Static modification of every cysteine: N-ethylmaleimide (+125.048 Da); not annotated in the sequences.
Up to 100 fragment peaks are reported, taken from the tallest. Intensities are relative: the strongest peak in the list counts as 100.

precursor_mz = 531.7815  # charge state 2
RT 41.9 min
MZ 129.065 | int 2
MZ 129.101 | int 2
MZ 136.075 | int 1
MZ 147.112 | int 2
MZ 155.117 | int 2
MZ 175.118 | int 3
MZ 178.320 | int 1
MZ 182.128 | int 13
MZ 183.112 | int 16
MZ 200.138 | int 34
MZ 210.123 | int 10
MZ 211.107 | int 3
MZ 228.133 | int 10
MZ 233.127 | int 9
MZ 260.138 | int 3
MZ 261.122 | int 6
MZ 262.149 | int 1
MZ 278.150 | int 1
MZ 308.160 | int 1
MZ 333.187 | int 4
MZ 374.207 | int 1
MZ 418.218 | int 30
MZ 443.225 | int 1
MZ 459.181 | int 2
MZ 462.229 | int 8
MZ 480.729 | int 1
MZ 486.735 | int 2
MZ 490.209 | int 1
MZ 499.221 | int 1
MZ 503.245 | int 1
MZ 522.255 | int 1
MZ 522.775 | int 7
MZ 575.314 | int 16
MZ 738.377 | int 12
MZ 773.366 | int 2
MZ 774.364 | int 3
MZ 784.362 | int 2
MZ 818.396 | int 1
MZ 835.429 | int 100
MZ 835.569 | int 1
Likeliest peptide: QVPYLEASR
Estimated confidence: very strong
Bonds covered: 7 of 8
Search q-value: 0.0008
Residues whose order the peaks leave open: Q1-V2
Assignments:
- y1 +R, 175.118
- y2 +S, 262.149
- y3 +A, 333.187
- y4 +E, 462.229
- y5 +L, 575.314
- y6 +Y, 738.377
- y7 +P, 835.429
- y7++, 418.218
- b2 +QV, 228.133
- y7-NH3, 818.396
- b2-H2O, 210.123
- b2-NH3, 211.107
- b3-NH3, 308.160
- a2, 200.138
- precursor-H2O++, 522.775
- internal-PY-CO, 233.127
- internal-PY, 261.122
- internal-PYL, 374.207
- internal-PYLE, 503.245
- immonium Y, 136.075

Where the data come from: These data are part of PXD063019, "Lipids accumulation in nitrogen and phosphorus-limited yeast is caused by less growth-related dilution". Organisms in this study: Yarrowia lipolytica and Rhodotorula toruloides. Sample conditions: strain: IFO0880; material: cells; method: label-free data-dependent acquisition, Orbitrap Fusion Lumos. Digested with trypsin. Peptide fragmentation: HCD.